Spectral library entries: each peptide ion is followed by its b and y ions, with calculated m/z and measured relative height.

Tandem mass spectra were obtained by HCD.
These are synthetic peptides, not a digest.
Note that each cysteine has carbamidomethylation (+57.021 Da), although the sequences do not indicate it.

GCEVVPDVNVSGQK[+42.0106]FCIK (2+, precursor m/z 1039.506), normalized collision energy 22
x=218.059, relInt=2, label=b(2)
x=347.102, relInt=9, label=b(3)
x=420.228, relInt=3, label=y(3)
x=446.170, relInt=30, label=b(4)
x=545.239, relInt=47, label=b(5)
x=567.296, relInt=1, label=y(4)
x=737.401, relInt=1, label=y(5)
x=767.390, relInt=33, label=y(13)++
x=816.924, relInt=15, label=y(14)++
x=856.387, relInt=8, label=b(8)
x=922.482, relInt=4, label=y(7)
x=970.430, relInt=1, label=b(9)
x=1009.514, relInt=8, label=y(8)
x=1069.498, relInt=5, label=b(10)
x=1108.582, relInt=2, label=y(9)
x=1156.530, relInt=2, label=b(11)
x=1222.625, relInt=12, label=y(10)
x=1321.693, relInt=4, label=y(11)
x=1533.773, relInt=100, label=y(13)
x=1632.841, relInt=5, label=y(14)

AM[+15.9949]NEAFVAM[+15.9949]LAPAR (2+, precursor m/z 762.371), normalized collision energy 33
x=175.119, relInt=14, label=y(1)
x=219.080, relInt=55, label=b(2)
x=333.123, relInt=31, label=b(3)
x=343.209, relInt=100, label=y(3)
x=414.246, relInt=38, label=y(4)
x=462.165, relInt=34, label=b(4)
x=527.330, relInt=28, label=y(5)
x=674.365, relInt=21, label=y(6)
x=745.403, relInt=72, label=y(7)
x=844.471, relInt=48, label=y(8)
x=991.539, relInt=59, label=y(9)
x=1062.576, relInt=45, label=y(10)
x=1305.662, relInt=17, label=y(12)

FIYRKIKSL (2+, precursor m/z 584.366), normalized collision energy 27
x=132.102, relInt=3, label=y(1)
x=219.134, relInt=14, label=y(2)
x=261.160, relInt=7, label=b(2)
x=347.229, relInt=24, label=y(3)
x=411.255, relInt=4, label=b(6)++
x=454.290, relInt=10, label=y(7)++
x=475.303, relInt=100, label=b(7)++
x=510.832, relInt=6, label=y(8)++
x=518.819, relInt=43, label=b(8)++
x=580.324, relInt=5, label=b(4)
x=708.419, relInt=13, label=b(5)
x=821.503, relInt=43, label=b(6)
x=907.572, relInt=28, label=y(7)
x=949.598, relInt=27, label=b(7)

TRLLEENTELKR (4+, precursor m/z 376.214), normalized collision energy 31
x=175.119, relInt=47, label=y(1)
x=186.124, relInt=4, label=b(3)++
x=208.653, relInt=4, label=y(3)++
x=258.156, relInt=84, label=b(2)
x=303.214, relInt=30, label=y(2)
x=323.698, relInt=22, label=y(5)++
x=371.240, relInt=100, label=b(3)
x=371.708, relInt=13, label=b(6)++
x=380.719, relInt=14, label=y(6)++
x=416.298, relInt=52, label=y(3)
x=445.241, relInt=13, label=y(7)++
x=484.324, relInt=44, label=b(4)
x=509.762, relInt=5, label=y(8)++
x=545.341, relInt=44, label=y(4)
x=613.367, relInt=16, label=b(5)
x=646.388, relInt=34, label=y(5)
x=760.431, relInt=23, label=y(6)

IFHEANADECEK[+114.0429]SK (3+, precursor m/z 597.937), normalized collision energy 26
x=147.113, relInt=9, label=y(1)
x=234.145, relInt=31, label=y(2)
x=261.160, relInt=10, label=b(2)
x=356.674, relInt=10, label=b(6)++
x=383.182, relInt=32, label=y(5)++
x=392.193, relInt=9, label=b(7)++
x=398.219, relInt=17, label=b(3)
x=447.703, relInt=18, label=y(6)++
x=449.706, relInt=53, label=b(8)++
x=476.283, relInt=44, label=y(3)
x=505.216, relInt=27, label=y(7)++
x=514.228, relInt=26, label=b(9)++
x=527.261, relInt=11, label=b(4)
x=540.735, relInt=10, label=y(8)++
x=594.243, relInt=6, label=b(10)++
x=605.325, relInt=69, label=y(4)
x=633.275, relInt=4, label=y(10)++
x=658.764, relInt=4, label=b(11)++
x=697.796, relInt=9, label=y(11)++
x=712.341, relInt=29, label=b(6)
x=765.356, relInt=100, label=y(5)
x=766.326, relInt=93, label=y(12)++
x=779.833, relInt=14, label=b(12)++
x=783.378, relInt=34, label=b(7)
x=823.349, relInt=6, label=b(13)++
x=839.860, relInt=26, label=y(13)++
x=894.399, relInt=49, label=y(6)
x=898.405, relInt=54, label=b(8)
x=1009.425, relInt=23, label=y(7)
x=1027.448, relInt=34, label=b(9)
x=1080.463, relInt=4, label=y(8)
x=1187.479, relInt=4, label=b(10)
x=1316.521, relInt=3, label=b(11)

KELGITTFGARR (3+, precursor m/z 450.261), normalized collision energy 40
x=175.119, relInt=100, label=y(1)
x=230.143, relInt=3, label=y(4)++
x=258.145, relInt=8, label=b(2)
x=303.677, relInt=13, label=y(5)++
x=354.201, relInt=13, label=y(6)++
x=371.229, relInt=3, label=b(3)
x=402.257, relInt=2, label=y(3)
x=404.725, relInt=27, label=y(7)++
x=428.250, relInt=3, label=b(4)
x=459.279, relInt=17, label=y(4)
x=461.267, relInt=15, label=y(8)++
x=489.778, relInt=67, label=y(9)++
x=541.334, relInt=3, label=b(5)
x=546.320, relInt=80, label=y(10)++
x=606.347, relInt=15, label=y(5)
x=610.841, relInt=42, label=y(11)++
x=707.395, relInt=15, label=y(6)
x=808.442, relInt=22, label=y(7)
x=978.548, relInt=7, label=y(9)

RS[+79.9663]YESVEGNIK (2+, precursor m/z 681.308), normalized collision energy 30
x=147.113, relInt=80, label=y(1)
x=260.197, relInt=33, label=y(2)
x=324.107, relInt=26, label=b(2)
x=374.240, relInt=13, label=y(3)
x=431.261, relInt=55, label=y(4)
x=560.304, relInt=26, label=y(5)
x=608.256, relInt=20, label=b(10)++
x=616.213, relInt=22, label=b(4)
x=746.404, relInt=21, label=y(7)
x=802.313, relInt=13, label=b(6)
x=931.356, relInt=39, label=b(7)
x=988.377, relInt=30, label=b(8)
x=1038.510, relInt=22, label=y(9)
x=1102.420, relInt=100, label=b(9)
x=1215.504, relInt=48, label=b(10)

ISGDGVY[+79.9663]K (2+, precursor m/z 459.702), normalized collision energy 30
x=147.113, relInt=10, label=y(1)
x=201.123, relInt=20, label=b(2)
x=258.145, relInt=2, label=b(3)
x=390.142, relInt=41, label=y(2)
x=403.160, relInt=8, label=y(7)++
x=489.211, relInt=3, label=y(3)
x=546.232, relInt=35, label=y(4)
x=661.259, relInt=9, label=y(5)
x=718.281, relInt=51, label=y(6)
x=805.313, relInt=100, label=y(7)

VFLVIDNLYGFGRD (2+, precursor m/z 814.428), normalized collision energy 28
x=247.144, relInt=88, label=b(2)
x=290.146, relInt=3, label=y(2)
x=347.167, relInt=21, label=y(3)
x=360.228, relInt=100, label=b(3)
x=459.297, relInt=32, label=b(4)
x=494.236, relInt=9, label=y(4)
x=551.257, relInt=41, label=y(5)
x=572.381, relInt=6, label=b(5)
x=585.283, relInt=2, label=y(10)++
x=634.817, relInt=2, label=y(11)++
x=687.408, relInt=3, label=b(6)
x=691.359, relInt=4, label=y(12)++
x=714.321, relInt=38, label=y(6)
x=801.451, relInt=4, label=b(7)
x=827.405, relInt=10, label=y(7)
x=914.535, relInt=5, label=b(8)
x=941.448, relInt=22, label=y(8)
x=1056.474, relInt=51, label=y(9)
x=1077.598, relInt=1, label=b(9)
x=1169.559, relInt=74, label=y(10)
x=1268.627, relInt=31, label=y(11)
x=1381.711, relInt=17, label=y(12)